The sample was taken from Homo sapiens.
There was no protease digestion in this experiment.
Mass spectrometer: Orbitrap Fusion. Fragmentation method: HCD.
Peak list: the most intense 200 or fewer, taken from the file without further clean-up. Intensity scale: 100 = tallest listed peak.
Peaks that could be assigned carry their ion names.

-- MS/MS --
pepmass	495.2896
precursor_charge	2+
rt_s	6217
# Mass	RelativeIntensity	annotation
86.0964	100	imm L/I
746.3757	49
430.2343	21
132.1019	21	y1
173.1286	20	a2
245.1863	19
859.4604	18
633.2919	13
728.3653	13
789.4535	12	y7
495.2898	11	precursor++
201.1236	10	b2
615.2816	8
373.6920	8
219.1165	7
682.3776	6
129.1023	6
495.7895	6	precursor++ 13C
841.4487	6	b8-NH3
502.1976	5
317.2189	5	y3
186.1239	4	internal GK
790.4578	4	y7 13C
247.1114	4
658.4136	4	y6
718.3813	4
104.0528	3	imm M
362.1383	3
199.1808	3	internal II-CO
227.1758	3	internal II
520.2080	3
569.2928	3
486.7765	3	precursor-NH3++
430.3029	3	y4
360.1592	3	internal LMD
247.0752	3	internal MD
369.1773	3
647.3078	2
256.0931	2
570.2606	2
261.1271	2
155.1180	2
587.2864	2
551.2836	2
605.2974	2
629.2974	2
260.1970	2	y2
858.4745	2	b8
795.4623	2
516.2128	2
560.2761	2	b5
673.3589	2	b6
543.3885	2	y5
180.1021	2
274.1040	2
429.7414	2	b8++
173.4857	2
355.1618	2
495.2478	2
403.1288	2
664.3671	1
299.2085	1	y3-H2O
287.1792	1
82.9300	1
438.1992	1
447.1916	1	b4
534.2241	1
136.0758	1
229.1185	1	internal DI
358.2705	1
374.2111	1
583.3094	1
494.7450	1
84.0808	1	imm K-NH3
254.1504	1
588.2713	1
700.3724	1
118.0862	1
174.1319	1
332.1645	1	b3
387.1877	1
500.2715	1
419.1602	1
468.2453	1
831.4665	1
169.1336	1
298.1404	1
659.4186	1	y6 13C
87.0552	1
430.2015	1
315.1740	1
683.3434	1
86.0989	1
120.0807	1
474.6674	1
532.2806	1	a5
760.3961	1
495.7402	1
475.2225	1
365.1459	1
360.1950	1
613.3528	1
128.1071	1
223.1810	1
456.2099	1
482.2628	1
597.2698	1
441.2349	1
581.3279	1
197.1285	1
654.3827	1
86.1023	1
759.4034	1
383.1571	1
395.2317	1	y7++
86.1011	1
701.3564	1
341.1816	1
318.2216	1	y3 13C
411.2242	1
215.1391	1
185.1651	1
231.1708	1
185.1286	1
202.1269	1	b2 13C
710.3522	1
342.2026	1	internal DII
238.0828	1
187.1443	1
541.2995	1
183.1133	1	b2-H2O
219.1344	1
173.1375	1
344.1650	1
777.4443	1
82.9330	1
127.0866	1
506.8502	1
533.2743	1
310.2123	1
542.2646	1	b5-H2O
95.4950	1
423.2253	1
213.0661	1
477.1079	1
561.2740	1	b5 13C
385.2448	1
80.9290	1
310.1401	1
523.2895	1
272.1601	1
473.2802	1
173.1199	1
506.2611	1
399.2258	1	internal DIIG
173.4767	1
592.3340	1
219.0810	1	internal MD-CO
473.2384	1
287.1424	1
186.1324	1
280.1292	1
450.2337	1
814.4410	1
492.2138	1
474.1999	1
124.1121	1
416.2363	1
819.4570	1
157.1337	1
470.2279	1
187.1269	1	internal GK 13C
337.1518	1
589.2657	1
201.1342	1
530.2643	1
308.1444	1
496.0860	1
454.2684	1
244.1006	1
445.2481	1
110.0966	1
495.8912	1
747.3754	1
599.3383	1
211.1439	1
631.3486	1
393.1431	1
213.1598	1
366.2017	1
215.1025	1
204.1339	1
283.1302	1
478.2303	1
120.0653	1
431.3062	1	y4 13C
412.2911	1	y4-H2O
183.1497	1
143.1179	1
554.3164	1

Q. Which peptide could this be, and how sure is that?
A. SLMDIIGKL 0.99

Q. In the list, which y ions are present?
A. y1, y2, y3, y4, y5, y6 and y7.

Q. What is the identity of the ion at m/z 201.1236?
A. The signal at m/z 201.1236 is annotated b2: the first 2 residues (SL), charge 1+.

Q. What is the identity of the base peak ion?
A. The ion observed at m/z 86.0964 is imm L/I. It represents the immonium ion of leucine or isoleucine.

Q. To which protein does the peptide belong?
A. Unconventional myosin-XVI (MYO16, Q9Y6X6), residues 1023 to 1031.